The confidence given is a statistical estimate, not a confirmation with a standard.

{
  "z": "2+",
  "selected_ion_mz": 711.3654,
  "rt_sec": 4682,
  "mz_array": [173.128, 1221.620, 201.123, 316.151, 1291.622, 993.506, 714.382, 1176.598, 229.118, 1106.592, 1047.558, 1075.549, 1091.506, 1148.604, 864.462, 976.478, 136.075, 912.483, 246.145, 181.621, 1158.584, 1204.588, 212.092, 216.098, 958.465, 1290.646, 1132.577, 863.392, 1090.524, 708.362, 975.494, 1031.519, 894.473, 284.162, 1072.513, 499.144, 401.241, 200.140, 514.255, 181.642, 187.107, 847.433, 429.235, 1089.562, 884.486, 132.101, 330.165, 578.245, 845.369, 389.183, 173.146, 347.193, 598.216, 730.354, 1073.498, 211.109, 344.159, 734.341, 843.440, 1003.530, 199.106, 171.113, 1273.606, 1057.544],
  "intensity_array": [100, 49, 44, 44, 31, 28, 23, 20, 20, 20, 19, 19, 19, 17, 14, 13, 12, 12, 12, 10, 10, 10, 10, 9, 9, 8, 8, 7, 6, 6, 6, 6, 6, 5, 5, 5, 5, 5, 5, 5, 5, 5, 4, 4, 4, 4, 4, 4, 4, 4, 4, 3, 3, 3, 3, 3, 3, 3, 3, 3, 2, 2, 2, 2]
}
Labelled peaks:
132.101,y1
246.145,y2
347.193,y3
708.362,y6
864.462,y7
993.506,y8
1106.592,y9
1221.620,y10
201.123,b2
316.151,b3
429.235,b4
714.382,b6
912.483,b8
1075.549,b9
1176.598,b10
1290.646,b11
229.118,y2-NH3
330.165,y3-NH3
847.433,y7-NH3
975.494,y8-H2O
976.478,y8-NH3
1089.562,y9-NH3
1204.588,y10-NH3
894.473,b8-H2O
1057.544,b9-H2O
1158.584,b10-H2O
1273.606,b11-NH3
173.128,a2
401.241,a4
884.486,a8
1047.558,a9
1148.604,a10
216.098,int TN
136.075,immonium Y
Best hit: SLDIERPTYTNL (almost certain, 99%)
Formula: C62H100N16O22
Cleavages seen: 9 of 11
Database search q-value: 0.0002
Precursor neutral mass: 1420.716 Da
Order taken from the database: S1-L2, P7-T8

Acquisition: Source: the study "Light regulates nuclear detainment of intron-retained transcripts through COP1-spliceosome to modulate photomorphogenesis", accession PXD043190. Source species: Arabidopsis thaliana. Recorded for this sample: genotype: DCS2 overexpression (YFP tag); treatment: immunoprecipitation bait DCS2 (YFP tag). Proteins were proteolysed with trypsin. Mass spectrometer: Orbitrap Fusion. Fragmentation method: HCD.